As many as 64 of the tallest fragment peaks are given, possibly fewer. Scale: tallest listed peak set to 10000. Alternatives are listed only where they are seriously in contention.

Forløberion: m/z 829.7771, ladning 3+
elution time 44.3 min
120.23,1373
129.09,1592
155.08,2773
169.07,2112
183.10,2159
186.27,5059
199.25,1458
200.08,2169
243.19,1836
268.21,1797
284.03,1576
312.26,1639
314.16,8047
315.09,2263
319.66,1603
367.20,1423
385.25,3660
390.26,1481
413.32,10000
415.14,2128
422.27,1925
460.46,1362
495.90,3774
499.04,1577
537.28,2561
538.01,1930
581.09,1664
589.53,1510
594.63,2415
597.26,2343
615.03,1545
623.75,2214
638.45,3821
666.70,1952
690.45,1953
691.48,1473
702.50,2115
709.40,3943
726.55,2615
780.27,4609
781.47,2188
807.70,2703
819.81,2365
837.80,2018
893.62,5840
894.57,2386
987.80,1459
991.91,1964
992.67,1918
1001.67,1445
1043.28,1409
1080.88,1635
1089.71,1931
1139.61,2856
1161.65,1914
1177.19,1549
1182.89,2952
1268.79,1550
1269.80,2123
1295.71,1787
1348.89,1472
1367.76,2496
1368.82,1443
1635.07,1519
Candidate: AQNVPLPVSTLVEFVIAATDCTAK (confidence 0.99)
PTMs: none
Monoisotopic mass: 2486.3091 Da
Explained intensity: 44%
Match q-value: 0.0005
From protein: Alpha-2-HS-glycoprotein (Ahsg, P29699)
Location: 188-211
Organism: Mus musculus
Precursor neutral mass: 2486.309 Da
Residues whose order the peaks leave open: A1-Q2, P5-L11, F14-V15, C21-K24
Ions assigned:
Imm-F	120.23
y1-H2O	129.09
b2-NH3	183.10
b2	200.08
b3	314.16
a4	385.25
b4	413.32
y4	422.27
y5	537.28
y6	638.45
b7-H2O	702.50
y7	709.40
y8	780.27
y8 13C	781.47
y9	893.62
y9 13C	894.57
y11	1139.61
y12	1268.79
b13	1348.89
y13	1367.76
y13 13C	1368.82

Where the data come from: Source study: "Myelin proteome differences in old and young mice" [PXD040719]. In terms of species, the sample is from Mus musculus. Conditions of this sample: strain: C57BL/6J; material: sciatic nerve myelin fraction (pooled nerves); extract: myelin isolated by sucrose gradient ultracentrifugation. The proteins had been digested by trypsin. For these measurements the instrument was Orbitrap Fusion Lumos and fragmentation was done by HCD. Fragment m/z values are accurate only to about 0.5.